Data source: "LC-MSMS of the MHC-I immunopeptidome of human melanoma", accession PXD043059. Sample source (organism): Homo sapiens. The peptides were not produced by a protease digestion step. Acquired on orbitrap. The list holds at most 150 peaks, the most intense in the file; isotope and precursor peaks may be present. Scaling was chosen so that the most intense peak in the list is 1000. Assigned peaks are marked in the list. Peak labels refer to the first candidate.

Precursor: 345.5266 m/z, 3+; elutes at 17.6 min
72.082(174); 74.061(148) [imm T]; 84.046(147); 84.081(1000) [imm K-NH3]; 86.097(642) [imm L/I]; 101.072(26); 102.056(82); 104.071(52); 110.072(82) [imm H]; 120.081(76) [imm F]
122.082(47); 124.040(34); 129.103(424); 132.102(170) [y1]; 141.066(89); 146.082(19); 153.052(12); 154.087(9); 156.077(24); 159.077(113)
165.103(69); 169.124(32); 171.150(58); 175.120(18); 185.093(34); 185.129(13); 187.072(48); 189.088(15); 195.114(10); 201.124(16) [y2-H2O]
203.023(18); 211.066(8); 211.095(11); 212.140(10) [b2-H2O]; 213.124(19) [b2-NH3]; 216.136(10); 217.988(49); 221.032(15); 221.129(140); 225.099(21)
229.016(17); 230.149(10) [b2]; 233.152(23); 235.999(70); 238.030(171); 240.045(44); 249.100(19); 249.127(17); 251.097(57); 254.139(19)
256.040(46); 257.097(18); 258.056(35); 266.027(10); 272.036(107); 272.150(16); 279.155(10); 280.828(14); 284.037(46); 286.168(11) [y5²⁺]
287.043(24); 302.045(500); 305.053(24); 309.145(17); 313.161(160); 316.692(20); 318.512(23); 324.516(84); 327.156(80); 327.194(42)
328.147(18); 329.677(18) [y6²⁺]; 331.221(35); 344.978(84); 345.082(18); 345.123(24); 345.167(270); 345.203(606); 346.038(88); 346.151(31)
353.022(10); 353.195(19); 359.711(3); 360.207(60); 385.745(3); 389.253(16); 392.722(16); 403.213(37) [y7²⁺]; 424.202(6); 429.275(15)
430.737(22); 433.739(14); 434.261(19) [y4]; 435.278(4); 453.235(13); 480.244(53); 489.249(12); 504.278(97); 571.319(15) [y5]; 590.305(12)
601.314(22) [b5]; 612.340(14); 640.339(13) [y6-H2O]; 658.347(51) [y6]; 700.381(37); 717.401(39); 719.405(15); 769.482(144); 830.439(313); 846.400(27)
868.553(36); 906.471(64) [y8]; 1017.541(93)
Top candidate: KTFSHKSSL (confidence 0.99)
Modifications: none
Molecular formula: C46H75N13O14
Precursor error: +2.2 ppm
Intensity explained: 29%
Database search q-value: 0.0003
Precursor neutral mass: 1033.558 Da
Residues the ladder does not order: K6-S8